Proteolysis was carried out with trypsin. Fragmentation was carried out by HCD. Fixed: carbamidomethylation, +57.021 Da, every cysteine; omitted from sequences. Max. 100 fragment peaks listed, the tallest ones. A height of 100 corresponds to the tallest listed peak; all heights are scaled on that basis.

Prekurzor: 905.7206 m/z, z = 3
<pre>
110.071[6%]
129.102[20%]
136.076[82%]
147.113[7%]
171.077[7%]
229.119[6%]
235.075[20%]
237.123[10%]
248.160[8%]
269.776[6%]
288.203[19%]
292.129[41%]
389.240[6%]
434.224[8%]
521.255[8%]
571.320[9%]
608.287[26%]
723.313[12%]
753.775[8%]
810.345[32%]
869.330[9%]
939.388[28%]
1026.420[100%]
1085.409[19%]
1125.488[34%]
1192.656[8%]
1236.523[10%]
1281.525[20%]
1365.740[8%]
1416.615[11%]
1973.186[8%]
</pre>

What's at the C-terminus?
K = lysine.

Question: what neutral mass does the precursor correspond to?
Neutral mass = 3 × (m/z − 1.00728) = 2714.140 Da.

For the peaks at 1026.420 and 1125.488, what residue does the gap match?
Gap of 99.068 observed, consistent with residue mass 99.068 for valine (V).

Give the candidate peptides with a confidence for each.
1) M(ox)SATGFEETDLTYQVSESDSSGETK - secure

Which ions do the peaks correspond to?
129.102  y1-H2O
136.076  Imm-Y
147.113  y1
171.077  b2-CH4SO
229.119  int. DL
235.075  b2
248.160  y2
292.129  int. YQ
434.224  y4
521.255  y5
608.287  y6
723.313  y7
810.345  y8
869.330  b8
939.388  y9
1026.420  y10
1085.409  b10
1125.488  y11
1236.523  y12-NH3
1281.525  b12-H2O
1416.615  y13

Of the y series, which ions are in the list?
y1, y2, y4, y5, y6, y7, y8, y9, y10, y11 and y13.

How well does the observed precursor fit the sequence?
The m/z calculates to 905.7202, so the error is +0.4 ppm.

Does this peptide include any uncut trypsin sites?
Zero missed sites.